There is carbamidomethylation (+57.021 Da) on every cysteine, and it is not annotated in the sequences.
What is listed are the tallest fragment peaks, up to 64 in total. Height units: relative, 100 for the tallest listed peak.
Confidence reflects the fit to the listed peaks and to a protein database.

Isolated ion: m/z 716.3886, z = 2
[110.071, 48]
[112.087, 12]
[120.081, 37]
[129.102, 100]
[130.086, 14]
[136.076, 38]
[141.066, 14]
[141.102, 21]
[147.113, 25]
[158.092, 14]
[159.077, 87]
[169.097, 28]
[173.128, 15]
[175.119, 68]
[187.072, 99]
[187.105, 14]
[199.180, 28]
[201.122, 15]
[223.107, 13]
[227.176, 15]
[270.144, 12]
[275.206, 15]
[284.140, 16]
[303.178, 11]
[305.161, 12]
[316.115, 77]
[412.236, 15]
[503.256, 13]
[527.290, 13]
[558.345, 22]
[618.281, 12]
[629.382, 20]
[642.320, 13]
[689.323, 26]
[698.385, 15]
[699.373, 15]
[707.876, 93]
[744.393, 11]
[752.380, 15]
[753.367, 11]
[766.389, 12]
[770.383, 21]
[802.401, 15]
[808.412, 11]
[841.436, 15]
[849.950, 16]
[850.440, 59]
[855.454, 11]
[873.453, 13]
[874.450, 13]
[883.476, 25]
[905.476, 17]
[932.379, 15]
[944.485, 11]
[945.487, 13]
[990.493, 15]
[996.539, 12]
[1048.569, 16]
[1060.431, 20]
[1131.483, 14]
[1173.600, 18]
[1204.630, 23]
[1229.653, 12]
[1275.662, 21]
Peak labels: imm. R-NH3 112.087; imm. F 120.081; y1-NH3 158.092; y1 175.119; y2-NH3 305.161; b5 527.290; precursor-NH3(2+) 707.876; b7-H2O 752.380; b7-NH3 753.367; b7 770.383; b8 883.476; y7 905.476; b9 996.539; y10 1204.630; y11 1275.662
Match: RAAVEENLLNFR
How sure: very strong, 99%
PTMs: none
Chemical formula: C62H102N20O19
Calculated monoisotopic mass: 1430.7630 Da
Precursor error: -0.3 ppm
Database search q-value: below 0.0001
Observed mass: 1430.763 Da
Order taken from the database: A3-E5, E6-N7, N10-F11

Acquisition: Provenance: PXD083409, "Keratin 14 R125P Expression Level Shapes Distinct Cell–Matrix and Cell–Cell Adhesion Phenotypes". Derived from Homo sapiens. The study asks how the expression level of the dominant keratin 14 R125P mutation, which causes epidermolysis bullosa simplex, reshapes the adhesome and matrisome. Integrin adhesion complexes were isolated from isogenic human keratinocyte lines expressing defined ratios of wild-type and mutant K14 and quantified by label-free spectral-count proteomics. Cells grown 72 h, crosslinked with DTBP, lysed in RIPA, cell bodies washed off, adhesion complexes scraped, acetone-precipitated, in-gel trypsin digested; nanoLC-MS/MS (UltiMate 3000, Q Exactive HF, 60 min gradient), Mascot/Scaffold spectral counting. Conditions of this sample: material: integrin adhesion complexes from keratinocytes; time: 72 h culture; extract: DTBP-crosslinked integrin adhesion complex isolation, in-gel trypsin digestion. Proteins were digested with trypsin. The spectra were recorded on Q Exactive HF.